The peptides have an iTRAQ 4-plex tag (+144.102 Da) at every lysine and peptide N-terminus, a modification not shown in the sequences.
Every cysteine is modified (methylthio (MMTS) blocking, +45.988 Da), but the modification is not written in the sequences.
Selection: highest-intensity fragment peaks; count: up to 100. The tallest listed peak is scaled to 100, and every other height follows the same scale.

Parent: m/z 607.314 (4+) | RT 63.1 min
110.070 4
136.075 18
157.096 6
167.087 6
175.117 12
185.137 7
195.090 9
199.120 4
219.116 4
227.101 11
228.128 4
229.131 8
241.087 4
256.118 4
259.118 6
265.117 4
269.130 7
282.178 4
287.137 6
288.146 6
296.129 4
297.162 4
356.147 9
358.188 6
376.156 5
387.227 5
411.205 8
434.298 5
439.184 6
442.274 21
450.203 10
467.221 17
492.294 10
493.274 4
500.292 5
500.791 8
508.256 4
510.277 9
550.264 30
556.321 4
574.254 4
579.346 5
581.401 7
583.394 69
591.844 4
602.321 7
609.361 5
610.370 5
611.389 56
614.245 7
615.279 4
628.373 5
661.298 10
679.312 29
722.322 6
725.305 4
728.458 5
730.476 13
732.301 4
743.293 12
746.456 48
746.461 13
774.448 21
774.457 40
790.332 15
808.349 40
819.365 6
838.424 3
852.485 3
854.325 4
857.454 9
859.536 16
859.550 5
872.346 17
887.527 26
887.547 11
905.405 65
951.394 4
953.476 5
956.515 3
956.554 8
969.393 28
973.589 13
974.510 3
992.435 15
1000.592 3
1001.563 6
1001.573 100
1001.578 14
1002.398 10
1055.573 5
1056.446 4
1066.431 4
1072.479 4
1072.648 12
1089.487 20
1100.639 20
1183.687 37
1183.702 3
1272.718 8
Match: KGHYLNVTAPTPEEM(ox)YK
Match probability: 0.85
Molecular formula: C101[13C]9H172N25[15N]3O31S
Calculated mass: 2425.2677 Da
Backbone bonds with an ion: 6 of 16
Precursor neutral mass: 2425.227 Da
Fragment assignments:
mz,ion
110.07,immonium H
136.08,immonium Y
356.15,int. PEE
492.29,b(6)-H2O²⁺
583.39,a(3)
611.39,b(3)
746.46,a(4)
774.45,b(4)
859.54,a(5)
887.53,b(5)
1001.58,b(6)
1072.65,a(7)
1100.64,b(7)
1183.69,b(8)-H2O
1272.72,b(9)

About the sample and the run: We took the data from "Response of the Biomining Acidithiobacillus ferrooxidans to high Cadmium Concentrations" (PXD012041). The material is from Acidithiobacillus ferrooxidans ATCC 53993. Experimental condition: strain: ATCC 53993; material: cells; itraq mix: control (114), adapted to 100 mM CdSO4 (115), 60 min shock in 75 mM CdSO4 (116). The peptides come from proteins digested with trypsin. Instrument of acquisition: TripleTOF 5600.